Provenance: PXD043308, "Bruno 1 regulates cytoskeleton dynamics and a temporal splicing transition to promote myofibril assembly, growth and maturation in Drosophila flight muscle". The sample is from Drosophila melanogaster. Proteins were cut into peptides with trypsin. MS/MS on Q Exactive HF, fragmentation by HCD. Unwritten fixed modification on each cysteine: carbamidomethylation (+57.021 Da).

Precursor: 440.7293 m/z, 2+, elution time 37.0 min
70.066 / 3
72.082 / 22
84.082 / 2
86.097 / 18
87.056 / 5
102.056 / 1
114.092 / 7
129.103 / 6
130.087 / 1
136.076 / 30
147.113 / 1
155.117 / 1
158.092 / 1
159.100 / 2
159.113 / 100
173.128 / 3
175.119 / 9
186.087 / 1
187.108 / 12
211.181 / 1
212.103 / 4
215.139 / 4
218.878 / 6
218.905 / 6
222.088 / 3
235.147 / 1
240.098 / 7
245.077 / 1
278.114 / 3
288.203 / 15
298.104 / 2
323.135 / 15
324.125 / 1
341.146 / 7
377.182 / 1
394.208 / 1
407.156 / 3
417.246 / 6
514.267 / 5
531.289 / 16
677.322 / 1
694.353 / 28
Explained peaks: y1 +R = 175.119, y2 +L = 288.203, y3 +E = 417.246, y4 +N = 531.289, y5 +Y = 694.353, b2 +SV = 187.108, y1-NH3 = 158.092, y4-NH3 = 514.267, y5-NH3 = 677.322, a2 = 159.113, int. YN = 278.114, int. VYN = 377.182, int. YNE = 407.156, immonium V = 72.082, immonium L/I = 86.097, immonium N = 87.056, immonium E = 102.056, immonium Y = 136.076
Suggested sequence: SVYNELR [99%]
Modifications: none | Precursor error: -1.1 ppm | Backbone bonds with an ion: 5 of 6 | Precursor neutral mass: 879.444 Da | Stretches of unproven order: S1-V2